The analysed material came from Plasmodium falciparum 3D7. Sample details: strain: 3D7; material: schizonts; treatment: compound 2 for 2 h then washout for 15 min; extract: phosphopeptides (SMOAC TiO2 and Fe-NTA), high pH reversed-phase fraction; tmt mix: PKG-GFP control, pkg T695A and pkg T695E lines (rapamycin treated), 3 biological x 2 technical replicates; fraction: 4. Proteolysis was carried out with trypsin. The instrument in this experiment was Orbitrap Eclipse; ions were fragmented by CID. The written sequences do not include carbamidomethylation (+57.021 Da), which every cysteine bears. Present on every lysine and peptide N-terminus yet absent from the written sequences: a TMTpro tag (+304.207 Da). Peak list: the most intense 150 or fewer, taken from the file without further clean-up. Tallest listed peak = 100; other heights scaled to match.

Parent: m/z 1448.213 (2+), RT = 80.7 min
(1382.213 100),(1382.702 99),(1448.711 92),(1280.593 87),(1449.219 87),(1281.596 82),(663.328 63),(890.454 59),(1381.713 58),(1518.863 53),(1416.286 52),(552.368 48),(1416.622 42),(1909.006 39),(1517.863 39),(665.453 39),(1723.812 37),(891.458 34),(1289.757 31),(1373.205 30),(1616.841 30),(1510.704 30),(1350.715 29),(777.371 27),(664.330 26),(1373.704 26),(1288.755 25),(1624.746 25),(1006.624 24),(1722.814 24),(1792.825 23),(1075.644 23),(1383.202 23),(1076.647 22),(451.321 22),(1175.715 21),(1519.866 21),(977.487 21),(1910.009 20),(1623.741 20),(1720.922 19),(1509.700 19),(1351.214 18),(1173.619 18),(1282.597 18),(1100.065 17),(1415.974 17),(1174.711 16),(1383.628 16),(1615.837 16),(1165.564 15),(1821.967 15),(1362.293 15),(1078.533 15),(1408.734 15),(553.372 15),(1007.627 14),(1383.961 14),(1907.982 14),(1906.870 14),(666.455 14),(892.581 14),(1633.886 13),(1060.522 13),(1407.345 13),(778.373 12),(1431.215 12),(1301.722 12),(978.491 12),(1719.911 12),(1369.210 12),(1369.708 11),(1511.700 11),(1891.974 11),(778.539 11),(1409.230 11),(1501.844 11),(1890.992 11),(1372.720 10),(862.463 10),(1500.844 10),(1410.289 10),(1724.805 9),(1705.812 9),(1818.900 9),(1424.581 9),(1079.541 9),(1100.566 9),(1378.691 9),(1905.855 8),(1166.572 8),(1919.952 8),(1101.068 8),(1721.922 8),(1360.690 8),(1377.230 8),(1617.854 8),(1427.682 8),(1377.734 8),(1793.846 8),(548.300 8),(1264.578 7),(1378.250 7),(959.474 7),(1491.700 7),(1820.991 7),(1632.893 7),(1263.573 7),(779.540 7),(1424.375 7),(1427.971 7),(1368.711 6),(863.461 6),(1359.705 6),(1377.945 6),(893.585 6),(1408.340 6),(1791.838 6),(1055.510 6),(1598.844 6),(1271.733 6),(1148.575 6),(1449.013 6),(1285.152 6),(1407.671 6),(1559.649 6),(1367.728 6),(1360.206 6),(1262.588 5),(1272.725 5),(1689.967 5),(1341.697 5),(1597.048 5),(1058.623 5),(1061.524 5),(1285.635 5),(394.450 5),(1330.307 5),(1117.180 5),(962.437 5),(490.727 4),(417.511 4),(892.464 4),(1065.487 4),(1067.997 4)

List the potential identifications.
NEDNISTSDTQNVS[Phospho]NNIITK
Posterior probability: 99%
Alternative assignments: none close

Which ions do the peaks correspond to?
y1 (451.32), y2 (552.37), y3 (665.45), y4 (778.54), y5 (892.58), y6 (1006.62), y7 (1173.62), y11 (1615.84), b2 (548.30), b3 (663.33), b4 (777.37), b5 (890.45), b6 (977.49), b7 (1078.53), b8 (1165.56), b9 (1280.59), b11 (1509.70), b12 (1623.74), b13 (1722.81), y7-H3PO4 (1075.64), y8-H3PO4 (1174.71), y9-H3PO4 (1288.76), y9-H2O (1368.71), y11-H3PO4 (1517.86), y12-H3PO4 (1632.89), y13-H3PO4 (1719.91), b6-H2O (959.47), b7-H2O (1060.52), b9-H2O (1262.59), b9-NH3 (1263.57), b11-H2O (1491.70), b14-H3PO4 (1791.84), a5 (862.46), y2 isotope (553.37), b3 isotope (664.33), y3 isotope (666.46), b4 isotope (778.37), y4 isotope (779.54), a5 isotope (863.46), b5 isotope (891.46), b5 2nd isotope (892.46), y5 isotope (893.59), b6 isotope (978.49), y6 isotope (1007.63), b7-H2O isotope (1061.52), y7-H3PO4 isotope (1076.65), b7 isotope (1079.54), b8 isotope (1166.57), y8-H3PO4 isotope (1175.72), b9-NH3 isotope (1264.58), b9 isotope (1281.60), b9 2nd isotope (1282.60), y9-H3PO4 isotope (1289.76), b11 isotope (1510.70), b11 2nd isotope (1511.70), y11-H3PO4 isotope (1518.86), y11-H3PO4 2nd isotope (1519.87), y11 isotope (1616.84), y11 2nd isotope (1617.85), b12 isotope (1624.75), y12-H3PO4 isotope (1633.89), y13-H3PO4 isotope (1720.92), y13-H3PO4 2nd isotope (1721.92), b13 isotope (1723.81), b13 2nd isotope (1724.81)

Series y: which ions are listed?
y1, y2, y3, y4, y5, y6, y7 and y11.

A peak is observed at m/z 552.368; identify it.
m/z 552.368 represents y2, namely the last 2 residues (TK), charge 1+.

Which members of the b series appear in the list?
b2, b3, b4, b5, b6, b7, b8, b9, b11, b12 and b13.

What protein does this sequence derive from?
RNA helicase (PF3D7_1459000, Q8IKP1), residues 184 to 203.